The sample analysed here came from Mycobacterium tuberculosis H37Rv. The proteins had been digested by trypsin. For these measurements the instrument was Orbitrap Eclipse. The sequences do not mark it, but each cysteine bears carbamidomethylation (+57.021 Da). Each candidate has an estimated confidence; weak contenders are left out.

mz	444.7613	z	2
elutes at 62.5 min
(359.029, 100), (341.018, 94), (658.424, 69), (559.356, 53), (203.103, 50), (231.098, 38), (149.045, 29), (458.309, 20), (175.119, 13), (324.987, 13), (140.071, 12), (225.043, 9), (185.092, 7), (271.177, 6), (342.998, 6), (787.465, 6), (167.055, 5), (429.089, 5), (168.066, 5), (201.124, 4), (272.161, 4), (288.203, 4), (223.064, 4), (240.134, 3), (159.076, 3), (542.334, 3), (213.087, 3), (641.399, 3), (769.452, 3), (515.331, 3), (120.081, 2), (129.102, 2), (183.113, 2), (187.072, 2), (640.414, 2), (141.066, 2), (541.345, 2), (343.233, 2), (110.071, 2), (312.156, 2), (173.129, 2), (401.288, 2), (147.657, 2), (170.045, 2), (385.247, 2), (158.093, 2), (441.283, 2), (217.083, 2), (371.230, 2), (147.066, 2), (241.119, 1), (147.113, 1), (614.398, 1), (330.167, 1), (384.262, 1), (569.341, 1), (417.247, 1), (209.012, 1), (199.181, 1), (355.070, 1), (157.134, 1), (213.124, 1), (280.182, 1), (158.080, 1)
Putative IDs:
  TEVTGLLR	99%
Mods: none
Molecular formula: C38H69N11O13
Protein match: Probable oxidoreductase (Rv1751, O65936)
Position in protein: 176-183
Species: Mycobacterium tuberculosis
Precursor neutral mass: 887.508 Da
Order not shown by the fragments: none
Matched peaks:
mz,ion
175.12,y(1)
288.20,y(2)
401.29,y(3)
458.31,y(4)
559.36,y(5)
280.18,y(5)^2
658.42,y(6)
787.47,y(7)
231.10,b(2)
330.17,b(3)
158.09,y(1)-NH3
271.18,y(2)-NH3
384.26,y(3)-NH3
441.28,y(4)-NH3
541.35,y(5)-H2O
542.33,y(5)-NH3
640.41,y(6)-H2O
641.40,y(6)-NH3
769.45,y(7)-H2O
213.09,b(2)-H2O
312.16,b(3)-H2O
203.10,a(2)
141.07,internal TG-H2O
159.08,internal TG
173.13,internal VT-CO
183.11,internal VT-H2O
201.12,internal VT
272.16,internal TGL
371.23,internal VTGL
385.25,internal TGLL